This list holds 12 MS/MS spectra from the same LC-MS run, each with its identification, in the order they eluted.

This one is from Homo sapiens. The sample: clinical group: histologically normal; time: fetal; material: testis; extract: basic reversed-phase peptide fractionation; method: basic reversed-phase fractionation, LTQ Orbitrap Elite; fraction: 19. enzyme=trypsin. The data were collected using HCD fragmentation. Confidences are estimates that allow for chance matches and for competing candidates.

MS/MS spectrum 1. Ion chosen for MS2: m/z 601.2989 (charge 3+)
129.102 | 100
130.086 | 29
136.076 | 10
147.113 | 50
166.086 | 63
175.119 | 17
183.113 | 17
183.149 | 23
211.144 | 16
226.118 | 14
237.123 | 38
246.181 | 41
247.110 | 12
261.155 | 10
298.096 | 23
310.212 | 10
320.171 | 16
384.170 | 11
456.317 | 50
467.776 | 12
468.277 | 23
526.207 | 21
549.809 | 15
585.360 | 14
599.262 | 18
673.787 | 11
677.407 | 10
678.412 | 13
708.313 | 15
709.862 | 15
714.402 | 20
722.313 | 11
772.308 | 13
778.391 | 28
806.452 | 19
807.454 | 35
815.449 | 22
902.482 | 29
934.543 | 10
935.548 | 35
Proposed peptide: VM(ox)HC(cam)LDKSTEEPIVK
Confidence: 0.99
Share of listed intensity explained: 57%
Protein: Cullin-3 (CUL3, Q13618)
Position in protein: 248-262
Taxon: Homo sapiens
Order not shown by the fragments: V1-M2, C4-D6
Explained peaks:
129.102 | 100 (y1-H2O)
130.086 | 29 (y1-NH3)
136.076 | 10 (unassigned)
147.113 | 50 (y1)
166.086 | 63 (unassigned)
175.119 | 17 (unassigned)
183.113 | 17 (b2-CH4SO)
183.149 | 23 (unassigned)
211.144 | 16 (unassigned)
226.118 | 14 (unassigned)
237.123 | 38 (unassigned)
246.181 | 41 (y2)
247.110 | 12 (b2)
261.155 | 10 (unassigned)
298.096 | 23 (unassigned)
310.212 | 10 (internal-PIV)
320.171 | 16 (b3-CH4SO)
384.170 | 11 (b3)
456.317 | 50 (y4)
467.776 | 12 (unassigned)
468.277 | 23 (unassigned)
526.207 | 21 (internal-HC(cam)LD)
549.809 | 15 (unassigned)
585.360 | 14 (y5)
599.262 | 18 (unassigned)
673.787 | 11 (b11^2)
677.407 | 10 (unassigned)
678.412 | 13 (unassigned)
708.313 | 15 (b6-CH4SO)
709.862 | 15 (y12^2)
714.402 | 20 (y6)
722.313 | 11 (b12^2)
772.308 | 13 (b6)
778.391 | 28 (y13^2)
806.452 | 19 (unassigned)
807.454 | 35 (unassigned)
815.449 | 22 (y7)
902.482 | 29 (y8)
934.543 | 10 (unassigned)
935.548 | 35 (unassigned)

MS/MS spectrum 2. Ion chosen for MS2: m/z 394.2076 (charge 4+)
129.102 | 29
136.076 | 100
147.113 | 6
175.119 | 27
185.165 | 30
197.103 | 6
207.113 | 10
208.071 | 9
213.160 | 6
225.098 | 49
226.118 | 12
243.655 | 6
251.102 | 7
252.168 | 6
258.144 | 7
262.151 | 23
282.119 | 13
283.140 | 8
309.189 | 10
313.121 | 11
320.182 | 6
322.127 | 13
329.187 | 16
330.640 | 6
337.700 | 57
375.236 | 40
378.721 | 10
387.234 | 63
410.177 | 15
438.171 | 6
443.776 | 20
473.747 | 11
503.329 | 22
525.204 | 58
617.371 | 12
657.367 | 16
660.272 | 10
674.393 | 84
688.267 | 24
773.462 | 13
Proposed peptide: SHGQDYLVGNKLSR
Confidence: 0.99
Share of listed intensity explained: 85%
Order not shown by the fragments: S1-H2
Explained peaks:
129.102 | 29 (unassigned)
136.076 | 100 (immonium Y)
147.113 | 6 (unassigned)
175.119 | 27 (y1)
185.165 | 30 (internal-LV-CO)
197.103 | 6 (a2)
207.113 | 10 (unassigned)
208.071 | 9 (unassigned)
213.160 | 6 (internal-LV)
225.098 | 49 (b2)
226.118 | 12 (unassigned)
243.655 | 6 (y4-NH3^2)
251.102 | 7 (unassigned)
252.168 | 6 (y4^2)
258.144 | 7 (unassigned)
262.151 | 23 (y2)
282.119 | 13 (b3)
283.140 | 8 (unassigned)
309.189 | 10 (y5^2)
313.121 | 11 (unassigned)
320.182 | 6 (unassigned)
322.127 | 13 (unassigned)
329.187 | 16 (y6-NH3^2)
330.640 | 6 (unassigned)
337.700 | 57 (y6^2)
375.236 | 40 (y3)
378.721 | 10 (y7-NH3^2)
387.234 | 63 (y7^2)
410.177 | 15 (b4)
438.171 | 6 (internal-HGQD)
443.776 | 20 (y8^2)
473.747 | 11 (unassigned)
503.329 | 22 (y4)
525.204 | 58 (b5)
617.371 | 12 (y5)
657.367 | 16 (y6-NH3)
660.272 | 10 (a6)
674.393 | 84 (y6)
688.267 | 24 (b6)
773.462 | 13 (y7)

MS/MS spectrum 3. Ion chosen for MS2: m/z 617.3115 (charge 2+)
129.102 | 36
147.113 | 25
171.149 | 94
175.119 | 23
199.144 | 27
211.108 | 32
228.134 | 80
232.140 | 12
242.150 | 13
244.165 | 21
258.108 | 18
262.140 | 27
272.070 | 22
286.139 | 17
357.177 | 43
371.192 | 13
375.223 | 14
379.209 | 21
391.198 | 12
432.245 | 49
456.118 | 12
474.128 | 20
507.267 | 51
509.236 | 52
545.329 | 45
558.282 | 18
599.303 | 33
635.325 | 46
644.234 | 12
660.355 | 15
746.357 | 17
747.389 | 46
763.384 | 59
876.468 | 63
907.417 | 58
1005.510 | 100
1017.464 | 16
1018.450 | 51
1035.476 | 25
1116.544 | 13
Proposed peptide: VQELQQGAFGR via the M+1 peak
Confidence: 0.90
Share of listed intensity explained: 46%
Protein: ATP-dependent RNA helicase DDX54 (DDX54, Q8TDD1)
Position in protein: 858-868
Taxon: Homo sapiens
Order not shown by the fragments: V1-Q2, G7-A8
Explained peaks:
129.102 | 36 (unassigned)
147.113 | 25 (unassigned)
171.149 | 94 (unassigned)
175.119 | 23 (y1)
199.144 | 27 (unassigned)
211.108 | 32 (b2-NH3)
228.134 | 80 (b2)
232.140 | 12 (y2)
242.150 | 13 (internal-LQ)
244.165 | 21 (unassigned)
258.108 | 18 (internal-QE)
262.140 | 27 (unassigned)
272.070 | 22 (unassigned)
286.139 | 17 (unassigned)
357.177 | 43 (b3)
371.192 | 13 (internal-QEL)
375.223 | 14 (unassigned)
379.209 | 21 (y3)
391.198 | 12 (unassigned)
432.245 | 49 (unassigned)
456.118 | 12 (unassigned)
474.128 | 20 (unassigned)
507.267 | 51 (y5)
509.236 | 52 (unassigned)
545.329 | 45 (unassigned)
558.282 | 18 (y10-H2O^2)
599.303 | 33 (unassigned)
635.325 | 46 (y6)
644.234 | 12 (unassigned)
660.355 | 15 (unassigned)
746.357 | 17 (y7-NH3)
747.389 | 46 (unassigned)
763.384 | 59 (y7)
876.468 | 63 (y8)
907.417 | 58 (unassigned)
1005.510 | 100 (y9)
1017.464 | 16 (unassigned)
1018.450 | 51 (unassigned)
1035.476 | 25 (unassigned)
1116.544 | 13 (y10-NH3)
Probable second peptide in the scan: VVQC(cam)SDLGLDK (2+), giving 147.113 y1; 199.144 b2; 262.140 y2; 375.223 y3; 432.245 y4; 545.329 y5; 660.355 y6; 747.389 y7; 907.417 y8; 1035.476 y9

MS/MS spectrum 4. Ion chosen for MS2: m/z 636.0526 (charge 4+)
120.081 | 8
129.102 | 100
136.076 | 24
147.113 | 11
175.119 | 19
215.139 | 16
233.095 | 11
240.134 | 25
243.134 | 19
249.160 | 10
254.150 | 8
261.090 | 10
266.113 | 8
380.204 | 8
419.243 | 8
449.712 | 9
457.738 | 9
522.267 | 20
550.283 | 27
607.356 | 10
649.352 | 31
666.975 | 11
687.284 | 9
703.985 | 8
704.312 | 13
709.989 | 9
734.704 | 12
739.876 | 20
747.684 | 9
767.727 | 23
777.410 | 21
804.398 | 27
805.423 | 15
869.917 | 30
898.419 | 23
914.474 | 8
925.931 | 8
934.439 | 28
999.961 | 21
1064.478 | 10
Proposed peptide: (carb)-EKLEMEMEAARHEHQVMLMR
Confidence: 0.99
Share of listed intensity explained: 51%
Protein: Non-POU domain-containing octamer-binding protein (NONO, Q15233)
Position in protein: 294-313
Taxon: Homo sapiens
Order not shown by the fragments: E1-K2, A9-E13, L18-M19
Explained peaks:
120.081 | 8 (unassigned)
129.102 | 100 (unassigned)
136.076 | 24 (unassigned)
147.113 | 11 (unassigned)
175.119 | 19 (y1)
215.139 | 16 (internal-LE-CO)
233.095 | 11 (internal-EM-CO)
240.134 | 25 (unassigned)
243.134 | 19 (internal-LE)
249.160 | 10 (unassigned)
254.150 | 8 (unassigned)
261.090 | 10 (internal-EM)
266.113 | 8 (unassigned)
380.204 | 8 (unassigned)
419.243 | 8 (y3)
449.712 | 9 (unassigned)
457.738 | 9 (y7^2)
522.267 | 20 (unassigned)
550.283 | 27 (y4)
607.356 | 10 (unassigned)
649.352 | 31 (y5)
666.975 | 11 (y16^3)
687.284 | 9 (unassigned)
703.985 | 8 (unassigned)
704.312 | 13 (unassigned)
709.989 | 9 (y17^3)
734.704 | 12 (unassigned)
739.876 | 20 (y12^2)
747.684 | 9 (y18^3)
767.727 | 23 (unassigned)
777.410 | 21 (y6)
804.398 | 27 (y13^2)
805.423 | 15 (unassigned)
869.917 | 30 (y14^2)
898.419 | 23 (unassigned)
914.474 | 8 (y7)
925.931 | 8 (y15-NH3^2)
934.439 | 28 (y15^2)
999.961 | 21 (y16^2)
1064.478 | 10 (y17^2)

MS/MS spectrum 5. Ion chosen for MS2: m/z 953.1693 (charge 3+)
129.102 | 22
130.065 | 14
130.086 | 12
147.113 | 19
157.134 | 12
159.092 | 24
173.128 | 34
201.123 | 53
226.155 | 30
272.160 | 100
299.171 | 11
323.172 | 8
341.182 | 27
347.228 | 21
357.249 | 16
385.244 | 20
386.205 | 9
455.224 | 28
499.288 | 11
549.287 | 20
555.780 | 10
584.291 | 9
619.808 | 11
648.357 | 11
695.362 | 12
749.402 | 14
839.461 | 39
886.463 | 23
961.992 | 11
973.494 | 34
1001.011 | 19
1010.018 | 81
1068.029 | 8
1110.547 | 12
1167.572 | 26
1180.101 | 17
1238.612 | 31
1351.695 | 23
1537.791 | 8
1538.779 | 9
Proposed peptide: SLAINPKDPPTWSVLAGHSHTVSDSIK
Confidence: 0.99
Share of listed intensity explained: 92%
Protein: Talin-2 (TLN2, Q9Y4G6)
Position in protein: 1621-1647
Taxon: Homo sapiens
Order not shown by the fragments: S1-L2, P6-D8, P9-W12, S13-V14, S23-D24, S25-I26
Explained peaks:
129.102 | 22 (y1-H2O)
130.065 | 14 (unassigned)
130.086 | 12 (y1-NH3)
147.113 | 19 (y1)
157.134 | 12 (unassigned)
159.092 | 24 (immonium W)
173.128 | 34 (a2)
201.123 | 53 (b2)
226.155 | 30 (internal-PK)
272.160 | 100 (b3)
299.171 | 11 (internal-AIN)
323.172 | 8 (unassigned)
341.182 | 27 (internal-PKD)
347.228 | 21 (y3)
357.249 | 16 (a4)
385.244 | 20 (b4)
386.205 | 9 (unassigned)
455.224 | 28 (internal-NPKD)
499.288 | 11 (b5)
549.287 | 20 (y5)
555.780 | 10 (y10^2)
584.291 | 9 (y11^2)
619.808 | 11 (y12^2)
648.357 | 11 (y6)
695.362 | 12 (b13-H2O^2)
749.402 | 14 (y7)
839.461 | 39 (b8)
886.463 | 23 (y8)
961.992 | 11 (unassigned)
973.494 | 34 (y9)
1001.011 | 19 (y19-H2O^2)
1010.018 | 81 (y19^2)
1068.029 | 8 (unassigned)
1110.547 | 12 (y10)
1167.572 | 26 (y11)
1180.101 | 17 (y22^2)
1238.612 | 31 (y12)
1351.695 | 23 (y13)
1537.791 | 8 (y15)
1538.779 | 9 (unassigned)

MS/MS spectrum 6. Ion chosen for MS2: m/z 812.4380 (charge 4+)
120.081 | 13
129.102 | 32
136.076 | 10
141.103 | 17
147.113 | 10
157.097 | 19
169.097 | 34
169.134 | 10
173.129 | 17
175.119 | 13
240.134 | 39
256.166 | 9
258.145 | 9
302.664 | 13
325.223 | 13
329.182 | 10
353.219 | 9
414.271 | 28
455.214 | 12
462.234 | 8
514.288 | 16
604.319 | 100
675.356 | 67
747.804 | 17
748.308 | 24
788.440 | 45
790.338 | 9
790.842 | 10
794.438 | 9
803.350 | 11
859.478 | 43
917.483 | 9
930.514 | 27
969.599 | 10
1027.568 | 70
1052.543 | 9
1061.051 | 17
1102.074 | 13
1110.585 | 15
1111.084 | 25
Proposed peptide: (carb)-LVNNGEKLEFLHKTPVEEVPAAIAPFQGR
Confidence: 0.90
Share of listed intensity explained: 77%
Protein: Splicing factor 3B subunit 3 (SF3B3, Q15393)
Position in protein: 930-958
Taxon: Homo sapiens
Order not shown by the fragments: N3-E18, P25-G28
Explained peaks:
120.081 | 13 (immonium F)
129.102 | 32 (a1)
136.076 | 10 (unassigned)
141.103 | 17 (internal-PA-CO)
147.113 | 10 (unassigned)
157.097 | 19 (b1)
169.097 | 34 (internal-PA)
169.134 | 10 (unassigned)
173.129 | 17 (unassigned)
175.119 | 13 (y1)
240.134 | 39 (internal-PAA)
256.166 | 9 (b2)
258.145 | 9 (internal-EK)
302.664 | 13 (y5^2)
325.223 | 13 (unassigned)
329.182 | 10 (unassigned)
353.219 | 9 (internal-PAAI)
414.271 | 28 (unassigned)
455.214 | 12 (internal-PVEE)
462.234 | 8 (unassigned)
514.288 | 16 (y10^2)
604.319 | 100 (y5)
675.356 | 67 (y6)
747.804 | 17 (unassigned)
748.308 | 24 (unassigned)
788.440 | 45 (y7)
790.338 | 9 (unassigned)
790.842 | 10 (unassigned)
794.438 | 9 (unassigned)
803.350 | 11 (unassigned)
859.478 | 43 (y8)
917.483 | 9 (unassigned)
930.514 | 27 (y9)
969.599 | 10 (unassigned)
1027.568 | 70 (y10)
1052.543 | 9 (b18-NH3^2)
1061.051 | 17 (b18^2)
1102.074 | 13 (b19-NH3^2)
1110.585 | 15 (b19^2)
1111.084 | 25 (b19^2 iso1)

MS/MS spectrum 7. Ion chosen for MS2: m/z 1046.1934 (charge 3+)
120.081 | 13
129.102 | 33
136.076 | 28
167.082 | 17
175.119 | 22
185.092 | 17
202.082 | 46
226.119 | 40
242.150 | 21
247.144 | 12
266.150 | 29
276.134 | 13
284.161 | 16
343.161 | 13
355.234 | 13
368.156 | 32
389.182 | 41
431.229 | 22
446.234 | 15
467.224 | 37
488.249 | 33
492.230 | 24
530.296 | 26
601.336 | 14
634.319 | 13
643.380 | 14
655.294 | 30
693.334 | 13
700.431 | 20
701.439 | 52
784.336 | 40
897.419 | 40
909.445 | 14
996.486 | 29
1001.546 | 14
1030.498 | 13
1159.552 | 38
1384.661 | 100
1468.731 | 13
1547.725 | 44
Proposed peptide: SNPSVFVIFQKDQVYPQYVIEYTEDK
Confidence: 0.90
Share of listed intensity explained: 79%
Protein: Zinc finger CCCH-type antiviral protein 1 (ZC3HAV1, Q7Z2W4)
Position in protein: 872-897
Taxon: Homo sapiens
Order not shown by the fragments: S1-N2, P3-V14, P16-Q17, T23-K26
Explained peaks:
120.081 | 13 (immonium F)
129.102 | 33 (y1-H2O)
136.076 | 28 (immonium Y)
167.082 | 17 (internal-PS-H2O)
175.119 | 22 (unassigned)
185.092 | 17 (internal-PS)
202.082 | 46 (b2)
226.119 | 40 (internal-PQ)
242.150 | 21 (unassigned)
247.144 | 12 (internal-VF)
266.150 | 29 (internal-PSV-H2O)
276.134 | 13 (internal-FQ)
284.161 | 16 (internal-PSV)
343.161 | 13 (internal-DQV)
355.234 | 13 (unassigned)
368.156 | 32 (b4-H2O)
389.182 | 41 (internal-YPQ)
431.229 | 22 (internal-PSVF)
446.234 | 15 (unassigned)
467.224 | 37 (b5-H2O)
488.249 | 33 (internal-QVYP)
492.230 | 24 (y4)
530.296 | 26 (internal-PSVFV)
601.336 | 14 (internal-PQYVI)
634.319 | 13 (unassigned)
643.380 | 14 (internal-PSVFVI)
655.294 | 30 (y5)
693.334 | 13 (unassigned)
700.431 | 20 (unassigned)
701.439 | 52 (unassigned)
784.336 | 40 (y6)
897.419 | 40 (y7)
909.445 | 14 (unassigned)
996.486 | 29 (y8)
1001.546 | 14 (unassigned)
1030.498 | 13 (unassigned)
1159.552 | 38 (y9)
1384.661 | 100 (y11)
1468.731 | 13 (unassigned)
1547.725 | 44 (y12)

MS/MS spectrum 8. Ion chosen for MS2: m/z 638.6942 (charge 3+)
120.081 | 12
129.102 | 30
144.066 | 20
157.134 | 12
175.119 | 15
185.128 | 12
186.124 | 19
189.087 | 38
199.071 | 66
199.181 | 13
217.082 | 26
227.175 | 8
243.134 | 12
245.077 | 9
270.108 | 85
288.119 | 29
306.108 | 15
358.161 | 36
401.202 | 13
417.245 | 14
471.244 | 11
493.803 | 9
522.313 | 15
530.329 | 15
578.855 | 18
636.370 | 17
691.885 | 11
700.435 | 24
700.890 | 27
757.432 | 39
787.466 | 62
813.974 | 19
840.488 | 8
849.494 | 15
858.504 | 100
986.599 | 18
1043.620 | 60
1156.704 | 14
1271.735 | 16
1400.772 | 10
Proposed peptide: DTALLEDLGKASGLLLER
Confidence: 0.99
Share of listed intensity explained: 92%
Protein: Methyltransferase-like 26 (METTL26, Q96S19)
Position in protein: 171-188
Taxon: Homo sapiens
Order not shown by the fragments: D1-T2, G13-L14, L16-E17
Explained peaks:
120.081 | 12 (unassigned)
129.102 | 30 (unassigned)
144.066 | 20 (unassigned)
157.134 | 12 (internal-AL-CO)
175.119 | 15 (y1)
185.128 | 12 (internal-AL)
186.124 | 19 (internal-GK)
189.087 | 38 (a2)
199.071 | 66 (b2-H2O)
199.181 | 13 (internal-LL-CO)
217.082 | 26 (b2)
227.175 | 8 (internal-LL)
243.134 | 12 (internal-LE)
245.077 | 9 (internal-ED)
270.108 | 85 (b3-H2O)
288.119 | 29 (b3)
306.108 | 15 (unassigned)
358.161 | 36 (internal-LED)
401.202 | 13 (b4)
417.245 | 14 (y3)
471.244 | 11 (internal-LLED)
493.803 | 9 (y9^2)
522.313 | 15 (y10^2)
530.329 | 15 (y4)
578.855 | 18 (y11^2)
636.370 | 17 (y12^2)
691.885 | 11 (y13-H2O^2)
700.435 | 24 (y6)
700.890 | 27 (y13^2)
757.432 | 39 (y14^2)
787.466 | 62 (y7)
813.974 | 19 (y15^2)
840.488 | 8 (y8-H2O)
849.494 | 15 (y16^2)
858.504 | 100 (y8)
986.599 | 18 (y9)
1043.620 | 60 (y10)
1156.704 | 14 (y11)
1271.735 | 16 (y12)
1400.772 | 10 (y13)

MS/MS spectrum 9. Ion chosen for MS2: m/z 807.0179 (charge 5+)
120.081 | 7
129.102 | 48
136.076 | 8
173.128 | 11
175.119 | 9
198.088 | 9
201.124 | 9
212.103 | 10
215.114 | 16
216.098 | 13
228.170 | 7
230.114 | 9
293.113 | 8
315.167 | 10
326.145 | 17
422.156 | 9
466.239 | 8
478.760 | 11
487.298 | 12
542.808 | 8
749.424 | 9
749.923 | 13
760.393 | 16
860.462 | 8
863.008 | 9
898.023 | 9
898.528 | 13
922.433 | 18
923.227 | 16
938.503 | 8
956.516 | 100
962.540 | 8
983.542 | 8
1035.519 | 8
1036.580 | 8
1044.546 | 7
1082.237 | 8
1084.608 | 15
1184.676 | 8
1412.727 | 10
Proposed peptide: GGTQVDTEIEEKDEETKAFEALLSNIVKPVASDIQAR
Confidence: 0.90
Share of listed intensity explained: 62%
Protein: Fibronectin type-III domain-containing protein 3A (FNDC3A, Q9Y2H6)
Position in protein: 244-280
Taxon: Homo sapiens
Order not shown by the fragments: G1-T3, Q4-F19, A21-L23, S24-V27, P29-V30, A31-D33, I34-A36
Explained peaks:
120.081 | 7 (immonium F)
129.102 | 48 (unassigned)
136.076 | 8 (unassigned)
173.128 | 11 (internal-LS-CO)
175.119 | 9 (y1)
198.088 | 9 (b3-H2O)
201.124 | 9 (internal-LS)
212.103 | 10 (internal-TQ-H2O)
215.114 | 16 (unassigned)
216.098 | 13 (b3)
228.170 | 7 (internal-VK)
230.114 | 9 (internal-TQ)
293.113 | 8 (unassigned)
315.167 | 10 (internal-LSN)
326.145 | 17 (b4-H2O)
422.156 | 9 (unassigned)
466.239 | 8 (unassigned)
478.760 | 11 (y9^2)
487.298 | 12 (y4)
542.808 | 8 (y10^2)
749.424 | 9 (y14^2)
749.923 | 13 (y14^2 iso1)
760.393 | 16 (y7)
860.462 | 8 (unassigned)
863.008 | 9 (unassigned)
898.023 | 9 (y17^2)
898.528 | 13 (y17^2 iso1)
922.433 | 18 (unassigned)
923.227 | 16 (unassigned)
938.503 | 8 (y9-H2O)
956.516 | 100 (y9)
962.540 | 8 (y18^2)
983.542 | 8 (unassigned)
1035.519 | 8 (unassigned)
1036.580 | 8 (unassigned)
1044.546 | 7 (unassigned)
1082.237 | 8 (unassigned)
1084.608 | 15 (y10)
1184.676 | 8 (unassigned)
1412.727 | 10 (unassigned)

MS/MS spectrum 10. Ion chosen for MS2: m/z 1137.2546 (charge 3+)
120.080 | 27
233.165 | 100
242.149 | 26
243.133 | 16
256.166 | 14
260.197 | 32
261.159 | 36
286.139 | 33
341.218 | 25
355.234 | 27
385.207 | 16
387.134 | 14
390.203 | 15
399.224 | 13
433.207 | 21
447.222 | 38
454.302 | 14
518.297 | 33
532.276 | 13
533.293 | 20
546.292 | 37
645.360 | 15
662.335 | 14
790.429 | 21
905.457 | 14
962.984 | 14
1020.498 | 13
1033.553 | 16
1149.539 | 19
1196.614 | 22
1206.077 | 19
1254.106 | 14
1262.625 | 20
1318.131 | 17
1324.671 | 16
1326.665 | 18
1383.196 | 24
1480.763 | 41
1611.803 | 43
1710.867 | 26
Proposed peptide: FIEGVVLQLLEEDDVVMGVQYKDKETGDIK
Confidence: 0.99
Share of listed intensity explained: 95%
Protein: Squalene monooxygenase (SQLE, Q14534)
Position in protein: 245-274
Taxon: Homo sapiens
Order not shown by the fragments: F1-I2, D14-V15, G18-V19, T26-D28, I29-K30
Explained peaks:
120.080 | 27 (immonium F)
233.165 | 100 (a2)
242.149 | 26 (internal-LQ)
243.133 | 16 (internal-IE)
256.166 | 14 (internal-GVV)
260.197 | 32 (y2)
261.159 | 36 (b2)
286.139 | 33 (internal-EGV)
341.218 | 25 (internal-VLQ)
355.234 | 27 (internal-LQL)
385.207 | 16 (internal-EGVV)
387.134 | 14 (unassigned)
390.203 | 15 (b3)
399.224 | 13 (internal-IEGV)
433.207 | 21 (unassigned)
447.222 | 38 (b4)
454.302 | 14 (internal-VLQL)
518.297 | 33 (a5)
532.276 | 13 (unassigned)
533.293 | 20 (y5)
546.292 | 37 (b5)
645.360 | 15 (b6)
662.335 | 14 (y6)
790.429 | 21 (y7)
905.457 | 14 (y8)
962.984 | 14 (y17^2)
1020.498 | 13 (y18^2)
1033.553 | 16 (y9)
1149.539 | 19 (y20^2)
1196.614 | 22 (y10)
1206.077 | 19 (y21^2)
1254.106 | 14 (y22-NH3^2)
1262.625 | 20 (y22^2)
1318.131 | 17 (y23-NH3^2)
1324.671 | 16 (y11)
1326.665 | 18 (y23^2)
1383.196 | 24 (y24^2)
1480.763 | 41 (y13)
1611.803 | 43 (y14)
1710.867 | 26 (y15)

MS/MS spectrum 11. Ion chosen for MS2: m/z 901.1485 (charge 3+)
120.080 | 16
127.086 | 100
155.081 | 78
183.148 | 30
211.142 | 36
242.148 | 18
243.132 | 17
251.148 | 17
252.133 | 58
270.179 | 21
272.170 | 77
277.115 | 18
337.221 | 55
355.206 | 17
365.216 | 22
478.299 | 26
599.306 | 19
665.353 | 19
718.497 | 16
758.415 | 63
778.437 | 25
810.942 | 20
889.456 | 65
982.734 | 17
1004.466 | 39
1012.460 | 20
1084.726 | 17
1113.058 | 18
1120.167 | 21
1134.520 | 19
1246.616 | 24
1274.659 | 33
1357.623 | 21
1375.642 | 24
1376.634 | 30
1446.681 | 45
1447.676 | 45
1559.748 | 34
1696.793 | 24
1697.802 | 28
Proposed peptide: GPPIILEATLHLAEIEDMPLFEPR
Confidence: 0.90
Share of listed intensity explained: 65%
Protein: Inactive tyrosine-protein kinase 7 (PTK7, Q13308)
Position in protein: 308-331
Taxon: Homo sapiens
Order not shown by the fragments: G1-P2, L6-L12, I15-D17, P19-E22, P23-R24
Explained peaks:
120.080 | 16 (immonium F)
127.086 | 100 (a2)
155.081 | 78 (b2)
183.148 | 30 (internal-PI-CO)
211.142 | 36 (internal-PI)
242.148 | 18 (unassigned)
243.132 | 17 (internal-LE)
251.148 | 17 (internal-LH)
252.133 | 58 (b3)
270.179 | 21 (unassigned)
272.170 | 77 (y2)
277.115 | 18 (internal-FE)
337.221 | 55 (a4)
355.206 | 17 (unassigned)
365.216 | 22 (b4)
478.299 | 26 (b5)
599.306 | 19 (unassigned)
665.353 | 19 (unassigned)
718.497 | 16 (unassigned)
758.415 | 63 (y6)
778.437 | 25 (unassigned)
810.942 | 20 (unassigned)
889.456 | 65 (y7)
982.734 | 17 (unassigned)
1004.466 | 39 (unassigned)
1012.460 | 20 (unassigned)
1084.726 | 17 (unassigned)
1113.058 | 18 (unassigned)
1120.167 | 21 (unassigned)
1134.520 | 19 (unassigned)
1246.616 | 24 (y10)
1274.659 | 33 (unassigned)
1357.623 | 21 (unassigned)
1375.642 | 24 (y11)
1376.634 | 30 (y11 iso1)
1446.681 | 45 (y12)
1447.676 | 45 (y12 iso1)
1559.748 | 34 (unassigned)
1696.793 | 24 (unassigned)
1697.802 | 28 (unassigned)

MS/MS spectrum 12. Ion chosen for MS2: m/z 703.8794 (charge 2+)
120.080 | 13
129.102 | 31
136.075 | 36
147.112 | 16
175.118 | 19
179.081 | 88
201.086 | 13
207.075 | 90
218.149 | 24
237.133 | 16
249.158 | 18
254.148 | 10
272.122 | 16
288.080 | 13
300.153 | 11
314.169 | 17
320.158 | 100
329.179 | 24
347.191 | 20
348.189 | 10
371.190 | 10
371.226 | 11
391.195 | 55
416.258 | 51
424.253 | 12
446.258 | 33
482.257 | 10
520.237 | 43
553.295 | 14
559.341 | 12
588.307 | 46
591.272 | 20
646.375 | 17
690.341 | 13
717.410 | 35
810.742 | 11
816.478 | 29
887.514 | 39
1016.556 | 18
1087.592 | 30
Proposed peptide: (carb)-YIAEAVASIVEAK
Confidence: 0.99
Share of listed intensity explained: 78%
Protein: Regulator of nonsense transcripts 2 (UPF2, Q9HAU5)
Position in protein: 201-213
Taxon: Homo sapiens
Order not shown by the fragments: none
Explained peaks:
120.080 | 13 (unassigned)
129.102 | 31 (y1-H2O)
136.075 | 36 (immonium Y)
147.112 | 16 (y1)
175.118 | 19 (unassigned)
179.081 | 88 (a1)
201.086 | 13 (internal-AE)
207.075 | 90 (b1)
218.149 | 24 (y2)
237.133 | 16 (unassigned)
249.158 | 18 (unassigned)
254.148 | 10 (unassigned)
272.122 | 16 (internal-AEA)
288.080 | 13 (unassigned)
300.153 | 11 (internal-EAV)
314.169 | 17 (internal-IAE)
320.158 | 100 (b2)
329.179 | 24 (y3-H2O)
347.191 | 20 (y3)
348.189 | 10 (unassigned)
371.190 | 10 (internal-AEAV)
371.226 | 11 (internal-VASI)
391.195 | 55 (b3)
416.258 | 51 (unassigned)
424.253 | 12 (unassigned)
446.258 | 33 (y4)
482.257 | 10 (unassigned)
520.237 | 43 (b4)
553.295 | 14 (unassigned)
559.341 | 12 (y5)
588.307 | 46 (unassigned)
591.272 | 20 (b5)
646.375 | 17 (y6)
690.341 | 13 (b6)
717.410 | 35 (y7)
810.742 | 11 (unassigned)
816.478 | 29 (y8)
887.514 | 39 (y9)
1016.556 | 18 (y10)
1087.592 | 30 (y11)